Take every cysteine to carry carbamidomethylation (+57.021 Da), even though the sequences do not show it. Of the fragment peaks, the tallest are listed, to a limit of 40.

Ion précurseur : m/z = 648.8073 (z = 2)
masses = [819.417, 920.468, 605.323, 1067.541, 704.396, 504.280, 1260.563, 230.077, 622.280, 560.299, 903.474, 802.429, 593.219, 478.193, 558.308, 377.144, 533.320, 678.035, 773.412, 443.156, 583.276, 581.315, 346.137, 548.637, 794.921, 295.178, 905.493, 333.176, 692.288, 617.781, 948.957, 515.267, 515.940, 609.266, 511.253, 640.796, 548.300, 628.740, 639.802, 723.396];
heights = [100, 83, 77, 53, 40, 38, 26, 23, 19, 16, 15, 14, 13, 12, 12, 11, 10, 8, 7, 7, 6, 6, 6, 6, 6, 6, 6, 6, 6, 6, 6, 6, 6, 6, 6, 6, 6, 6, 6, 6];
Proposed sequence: DNFTDVTLSER
Match probability: 99%
Molecular formula: C54H85N15O22
Calculated mass: 1295.5994 Da
Explained intensity: 66%
Backbone bonds with an ion: 6 of 10
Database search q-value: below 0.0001
Precursor neutral mass: 1295.600 Da
Stretches of unproven order: D1-N2, L8-R11
Peak annotations:
m/z 504.28: y(4)
m/z 605.32: y(5)
m/z 704.40: y(6)
m/z 819.42: y(7)
m/z 920.47: y(8)
m/z 1067.54: y(9)
m/z 230.08: b(2)
m/z 377.14: b(3)
m/z 478.19: b(4)
m/z 593.22: b(5)
m/z 692.29: b(6)
m/z 639.80: precursor-H2O^2

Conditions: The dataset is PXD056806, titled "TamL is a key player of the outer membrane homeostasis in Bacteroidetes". Derived from Flavobacterium johnsoniae. Experimental condition: medium: CYE medium. The peptides result from digestion with trypsin. Acquisition was done on timsTOF Pro.